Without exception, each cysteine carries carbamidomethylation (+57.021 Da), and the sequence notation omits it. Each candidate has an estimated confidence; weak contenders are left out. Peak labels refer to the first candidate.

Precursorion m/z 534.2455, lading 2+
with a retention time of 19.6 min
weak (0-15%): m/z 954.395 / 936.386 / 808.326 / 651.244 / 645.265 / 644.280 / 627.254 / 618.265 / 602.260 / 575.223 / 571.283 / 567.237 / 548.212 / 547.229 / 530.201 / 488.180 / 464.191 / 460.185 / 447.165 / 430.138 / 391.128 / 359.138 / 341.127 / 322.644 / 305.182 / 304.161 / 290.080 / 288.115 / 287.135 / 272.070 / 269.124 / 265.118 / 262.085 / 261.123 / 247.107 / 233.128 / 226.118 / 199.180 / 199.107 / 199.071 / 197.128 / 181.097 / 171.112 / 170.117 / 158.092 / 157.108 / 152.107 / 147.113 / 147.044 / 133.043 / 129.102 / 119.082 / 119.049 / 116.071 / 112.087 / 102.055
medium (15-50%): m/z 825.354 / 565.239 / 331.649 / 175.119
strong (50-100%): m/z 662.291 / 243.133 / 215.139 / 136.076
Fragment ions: 175.119 = y1, 304.161 = y2, 464.191 = y3, 565.239 = y4, 662.291 = y5, 331.649 = y5 2+, 825.354 = y6, 954.395 = y7, 243.133 = b2, 157.108 = y1-H2O, 158.092 = y1-NH3, 287.135 = y2-NH3, 447.165 = y3-NH3, 547.229 = y4-H2O, 548.212 = y4-NH3, 644.280 = y5-H2O, 645.265 = y5-NH3, 322.644 = y5-H2O 2+, 808.326 = y6-NH3, 936.386 = y7-H2O, 215.139 = a2, 171.112 = internal PT-CO, 181.097 = internal PT-H2O, 199.107 = internal PT, 233.128 = internal YP-CO, 261.123 = internal YP, 262.085 = internal TC, 272.070 = internal CE-H2O, 290.080 = internal CE, 341.127 = internal PTC-H2O, 359.138 = internal PTC, 391.128 = internal TCE, 488.180 = internal PTCE, 102.055 = imm(E), 112.087 = imm(R-NH3), 133.043 = imm(C(cam)), 136.076 = imm(Y)
Best match: LEYPTCER
Estimated confidence: 0.99
Not ruled out: none
Mods: only the fixed ones; Molecular formula: C45H70N12O16S; Theoretical neutral mass: 1066.4753 Da; Error: +1.0 ppm; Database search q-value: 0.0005; Neutral mass: 1066.476 Da; Order not fixed by the main ion series: none

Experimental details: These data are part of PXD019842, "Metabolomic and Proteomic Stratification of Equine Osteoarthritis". The sample material stems from Equus caballus. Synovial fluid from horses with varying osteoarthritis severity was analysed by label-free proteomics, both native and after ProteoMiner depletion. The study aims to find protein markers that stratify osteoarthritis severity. Conditions of this sample: material: synovial fluid; extract: ProteoMiner depleted. Proteolysis: trypsin. Spectra from Q Exactive.